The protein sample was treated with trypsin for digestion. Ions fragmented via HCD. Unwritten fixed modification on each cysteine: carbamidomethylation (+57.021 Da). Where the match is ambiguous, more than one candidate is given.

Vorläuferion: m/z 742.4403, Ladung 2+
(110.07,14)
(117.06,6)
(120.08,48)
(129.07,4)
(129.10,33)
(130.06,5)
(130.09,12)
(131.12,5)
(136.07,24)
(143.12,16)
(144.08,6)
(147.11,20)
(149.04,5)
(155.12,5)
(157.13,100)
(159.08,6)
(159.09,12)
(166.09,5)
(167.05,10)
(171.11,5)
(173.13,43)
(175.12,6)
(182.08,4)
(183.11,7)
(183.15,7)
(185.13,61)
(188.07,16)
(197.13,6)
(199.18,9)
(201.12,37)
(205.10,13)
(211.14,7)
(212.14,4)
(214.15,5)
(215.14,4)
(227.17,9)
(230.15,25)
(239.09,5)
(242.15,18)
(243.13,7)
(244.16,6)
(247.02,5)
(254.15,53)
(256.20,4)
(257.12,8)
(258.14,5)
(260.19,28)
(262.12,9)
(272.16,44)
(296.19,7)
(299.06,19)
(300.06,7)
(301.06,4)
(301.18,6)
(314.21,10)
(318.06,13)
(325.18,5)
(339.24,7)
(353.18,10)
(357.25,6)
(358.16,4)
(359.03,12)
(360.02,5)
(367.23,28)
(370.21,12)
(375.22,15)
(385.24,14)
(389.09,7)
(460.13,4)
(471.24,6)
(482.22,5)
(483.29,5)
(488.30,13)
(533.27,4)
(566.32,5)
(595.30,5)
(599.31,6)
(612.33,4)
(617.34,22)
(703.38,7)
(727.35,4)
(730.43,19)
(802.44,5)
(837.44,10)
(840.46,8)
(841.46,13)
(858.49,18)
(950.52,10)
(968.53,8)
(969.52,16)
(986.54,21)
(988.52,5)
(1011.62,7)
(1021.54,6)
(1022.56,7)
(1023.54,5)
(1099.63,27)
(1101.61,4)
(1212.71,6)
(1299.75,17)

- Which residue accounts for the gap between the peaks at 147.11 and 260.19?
  Observed 113.08, residue mass 113.08, matched to leucine or isoleucine (L/I).

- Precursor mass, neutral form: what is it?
  1482.866 Da, from (m/z − 1.00728) × 2.

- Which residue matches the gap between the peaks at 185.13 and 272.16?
  Spacing 87.03 -> serine (S), residue mass 87.03.

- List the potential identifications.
  AISILQQIELDLK
Reliability: 0.99

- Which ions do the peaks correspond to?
  y1-H2O 129.10
y1-NH3 130.09
y1 147.11
a2 157.13
internal-IS-CO 173.13
internal-IS-H2O 183.11
b2 185.13
internal-IL-CO 199.18
internal-IS 201.12
internal-LQ-CO 214.15
internal-IE-CO 215.14
internal-IL 227.17
internal-LQ 242.15
internal-IE 243.13
a3 244.16
b3-H2O 254.15
internal-QQ 257.12
y2 260.19
b3 272.16
internal-ISI-H2O 296.19
internal-ISI 314.21
a4 357.25
internal-ELD 358.16
b4-H2O 367.23
internal-LQQ 370.21
y3 375.22
b4 385.24
internal-IELD 471.24
internal-ILQQ 483.29
y4 488.30
y5 617.34
y6 730.43
y7-NH3 841.46
y7 858.49
y8-H2O 968.53
y8-NH3 969.52
y8 986.54
y9 1099.63
y10 1212.71
y11 1299.75

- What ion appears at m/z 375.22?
  m/z 375.22 is due to y3, that is, the last 3 residues (DLK), charge 1+.